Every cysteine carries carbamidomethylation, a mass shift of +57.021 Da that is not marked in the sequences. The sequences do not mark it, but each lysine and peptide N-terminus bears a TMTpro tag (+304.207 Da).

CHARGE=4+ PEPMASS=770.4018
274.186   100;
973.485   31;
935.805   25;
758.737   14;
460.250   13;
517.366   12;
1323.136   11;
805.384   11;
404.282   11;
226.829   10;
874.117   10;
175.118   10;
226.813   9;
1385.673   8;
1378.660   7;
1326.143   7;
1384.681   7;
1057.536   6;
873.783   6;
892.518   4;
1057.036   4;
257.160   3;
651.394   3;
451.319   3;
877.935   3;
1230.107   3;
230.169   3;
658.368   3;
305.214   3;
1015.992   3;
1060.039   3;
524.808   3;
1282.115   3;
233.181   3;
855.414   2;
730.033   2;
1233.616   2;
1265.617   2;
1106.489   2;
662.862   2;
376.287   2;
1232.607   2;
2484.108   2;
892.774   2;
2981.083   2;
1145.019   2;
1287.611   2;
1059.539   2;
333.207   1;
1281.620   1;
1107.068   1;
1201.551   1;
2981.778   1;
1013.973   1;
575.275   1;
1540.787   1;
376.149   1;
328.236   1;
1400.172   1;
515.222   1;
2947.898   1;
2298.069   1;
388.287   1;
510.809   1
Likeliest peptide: VLPYDRFETDKWDVMDADVR
Posterior probability: 0.99
Molecular formula: C126[13C]14H214N30[15N]4O41S | Monoisotopic mass: 3077.5778 Da | Share of listed intensity explained: 61% | Backbone bonds with an ion: 11 of 19 | Observed mass: 3077.578 Da
Fragment annotation: 175.118: y1; 257.160: y2-NH3; 274.186: y2; 305.214: whole tag; 376.149: internal PYD; 376.287: a1; 404.282: b1; 460.250: y4; 517.366: b2; 524.808: b6++; 575.275: y5; 658.368: b11+++; 662.862: b8++; 758.737: b13+++; 805.384: y7; 873.783: b16+++; 874.117: b16+++ isotope; 877.935: y12++; 935.805: b18+++; 1015.992: y14++; 1106.489: y9; 1281.620: y18++; 1282.115: y18++ isotope; 1540.787: b10

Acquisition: Peptides were generated by digestion with trypsin. Instrument for these spectra: Orbitrap Fusion Lumos.